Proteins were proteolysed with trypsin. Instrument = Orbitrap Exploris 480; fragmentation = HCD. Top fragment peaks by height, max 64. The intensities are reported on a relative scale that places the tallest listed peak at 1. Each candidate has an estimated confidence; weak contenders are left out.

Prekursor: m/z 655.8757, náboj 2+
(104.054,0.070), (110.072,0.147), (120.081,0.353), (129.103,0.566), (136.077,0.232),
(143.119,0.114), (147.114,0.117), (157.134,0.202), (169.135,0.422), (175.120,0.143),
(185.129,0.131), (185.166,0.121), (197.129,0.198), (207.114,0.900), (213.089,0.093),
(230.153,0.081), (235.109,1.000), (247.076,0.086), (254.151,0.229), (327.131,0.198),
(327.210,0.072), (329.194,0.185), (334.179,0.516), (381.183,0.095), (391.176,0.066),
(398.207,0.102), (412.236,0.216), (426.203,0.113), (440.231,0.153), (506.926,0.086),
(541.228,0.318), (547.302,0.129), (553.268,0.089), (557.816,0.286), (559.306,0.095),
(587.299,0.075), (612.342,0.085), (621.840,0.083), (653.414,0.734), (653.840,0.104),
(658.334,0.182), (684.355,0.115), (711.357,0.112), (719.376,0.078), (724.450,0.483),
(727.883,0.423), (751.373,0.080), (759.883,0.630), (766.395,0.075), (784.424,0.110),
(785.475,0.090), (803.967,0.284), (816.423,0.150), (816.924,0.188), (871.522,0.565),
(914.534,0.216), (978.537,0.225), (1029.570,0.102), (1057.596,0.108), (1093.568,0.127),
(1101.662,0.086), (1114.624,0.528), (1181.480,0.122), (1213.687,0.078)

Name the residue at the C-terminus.
The residue is arginine (R).

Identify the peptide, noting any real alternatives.
PVGWFAPVKPGR
Certainty: 99%
Runners-up: none close

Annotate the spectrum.
y1 175.120, y3 329.194, y6 653.414, y6++ 327.210, y7 724.450, y8 871.522, y9 1057.596, y10 1114.624, y10++ 557.816, y11 1213.687, b2 197.129, b3 254.151, b4 440.231, b5 587.299, b6 658.334, a2 169.135, a4 412.236, a5 559.306, internal GWF 391.176, imm. F 120.081

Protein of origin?
Large ribosomal subunit protein uL16 (rplP, A0A4P6HNT5, Solidesulfovibrio carbinolicus), residues 90 to 101.